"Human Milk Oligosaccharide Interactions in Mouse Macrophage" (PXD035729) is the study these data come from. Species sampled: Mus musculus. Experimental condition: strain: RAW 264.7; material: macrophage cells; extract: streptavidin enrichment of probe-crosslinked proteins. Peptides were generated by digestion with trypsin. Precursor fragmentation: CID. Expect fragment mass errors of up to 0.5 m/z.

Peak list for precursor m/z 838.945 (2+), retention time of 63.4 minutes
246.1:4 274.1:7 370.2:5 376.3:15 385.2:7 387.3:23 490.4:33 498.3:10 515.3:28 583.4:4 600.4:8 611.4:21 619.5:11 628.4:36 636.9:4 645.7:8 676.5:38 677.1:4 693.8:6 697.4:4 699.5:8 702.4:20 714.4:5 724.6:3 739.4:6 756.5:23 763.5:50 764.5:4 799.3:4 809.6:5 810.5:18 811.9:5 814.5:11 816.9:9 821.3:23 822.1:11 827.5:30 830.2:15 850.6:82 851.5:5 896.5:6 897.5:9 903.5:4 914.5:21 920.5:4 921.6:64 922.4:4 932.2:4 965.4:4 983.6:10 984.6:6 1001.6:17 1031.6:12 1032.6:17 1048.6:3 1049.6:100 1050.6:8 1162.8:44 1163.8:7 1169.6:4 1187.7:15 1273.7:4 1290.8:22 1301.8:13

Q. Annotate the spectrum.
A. y1 = 376.3; y2 = 490.4; y3 = 619.5; y4 = 676.5; y5 = 763.5; y6 = 850.6; y7 = 921.6; y8 = 1049.6; y9 = 1162.8; y10 = 1290.8; y11^2 = 702.4; b2 = 274.1; b3 = 387.3; b4 = 515.3; b5 = 628.4; b6 = 756.5; b7 = 827.5; b8 = 914.5; b9 = 1001.6; b11 = 1187.7; b12 = 1301.8; y7-H2O = 903.5; y8-H2O = 1031.6; y8-NH3 = 1032.6; y10-H2O^2 = 636.9; b4-NH3 = 498.3; b5-NH3 = 611.4; b6-NH3 = 739.4; b7-H2O = 809.6; b7-NH3 = 810.5; b8-H2O = 896.5; b8-NH3 = 897.5; b9-H2O = 983.6; b11-H2O = 1169.6; a2 = 246.1; a5 = 600.4; precursor-H2O^2 = 830.2; y5 M+1 = 764.5; y6 M+1 = 851.5; y7 M+1 = 922.4; y8 M+1 = 1050.6; y9 M+1 = 1163.8

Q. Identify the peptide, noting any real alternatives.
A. C(+57.02)LLQIQASSGENK(+229.16)
Match probability: 99%

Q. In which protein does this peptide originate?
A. Mitochondrial carnitine/acylcarnitine carrier protein (Slc25a20, Q9Z2Z6), residues 136 to 148.

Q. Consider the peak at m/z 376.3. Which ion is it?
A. It is y1 at m/z 376.3: the last residue (K), charge 1+.

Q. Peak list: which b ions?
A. b2, b3, b4, b5, b6, b7, b8, b9, b11 and b12.

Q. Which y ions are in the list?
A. y1, y2, y3, y4, y5, y6, y7, y8, y9, y10 and y11.